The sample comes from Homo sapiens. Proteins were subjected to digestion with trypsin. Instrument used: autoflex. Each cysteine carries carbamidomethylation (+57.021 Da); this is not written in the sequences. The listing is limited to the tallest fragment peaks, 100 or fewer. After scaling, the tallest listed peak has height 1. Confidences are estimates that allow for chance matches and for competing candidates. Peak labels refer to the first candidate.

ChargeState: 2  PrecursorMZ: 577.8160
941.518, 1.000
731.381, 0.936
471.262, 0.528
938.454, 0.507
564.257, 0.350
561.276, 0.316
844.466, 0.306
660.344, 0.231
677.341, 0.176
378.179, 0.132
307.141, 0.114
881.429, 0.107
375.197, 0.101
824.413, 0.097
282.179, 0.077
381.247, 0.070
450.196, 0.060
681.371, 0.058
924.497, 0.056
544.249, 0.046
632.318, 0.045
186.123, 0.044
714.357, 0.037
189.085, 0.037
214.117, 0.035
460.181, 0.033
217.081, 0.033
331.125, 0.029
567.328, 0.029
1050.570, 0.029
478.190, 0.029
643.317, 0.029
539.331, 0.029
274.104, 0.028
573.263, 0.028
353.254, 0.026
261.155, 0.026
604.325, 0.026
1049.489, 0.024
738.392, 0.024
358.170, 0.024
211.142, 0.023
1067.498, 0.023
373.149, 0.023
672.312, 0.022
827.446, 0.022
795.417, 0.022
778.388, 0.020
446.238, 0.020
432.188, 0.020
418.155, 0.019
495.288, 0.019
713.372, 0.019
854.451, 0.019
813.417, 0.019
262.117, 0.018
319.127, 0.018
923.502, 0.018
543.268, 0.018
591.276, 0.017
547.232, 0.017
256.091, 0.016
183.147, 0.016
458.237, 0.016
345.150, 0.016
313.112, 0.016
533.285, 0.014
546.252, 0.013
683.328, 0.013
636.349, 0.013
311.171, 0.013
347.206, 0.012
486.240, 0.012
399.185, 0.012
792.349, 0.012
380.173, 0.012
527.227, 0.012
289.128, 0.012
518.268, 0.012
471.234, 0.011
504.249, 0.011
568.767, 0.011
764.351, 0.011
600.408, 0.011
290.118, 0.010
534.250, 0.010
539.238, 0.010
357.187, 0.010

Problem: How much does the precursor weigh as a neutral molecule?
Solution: By the relation M = (m/z − 1.00728) × 2, M is 1153.617 Da.

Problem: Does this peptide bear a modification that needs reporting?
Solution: The answer is no.

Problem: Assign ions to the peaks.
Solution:
y3 +GGK: 261.155
y4 +N: 375.197
y5 +W: 561.276
y6 +V: 660.344
y7 +A: 731.381
y8 +I: 844.466
y9 +P: 941.518
y9++: 471.262
b2 +NV: 214.117
b3 +P: 311.171
b5 +IA: 495.288
y4-H2O: 357.187
y4-NH3: 358.170
y5-NH3: 544.249
y6-NH3: 643.317
y7-NH3: 714.357
y8-NH3: 827.446
y9-NH3: 924.497
a2: 186.123
internal PI-CO: 183.147
internal PI: 211.142
internal PIA: 282.179
internal VPIA: 381.247
internal AVWN: 471.234
internal PIAVW: 567.328
internal PIAVWN: 681.371

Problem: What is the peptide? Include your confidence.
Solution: NVPIAVWNGGK, probability 0.99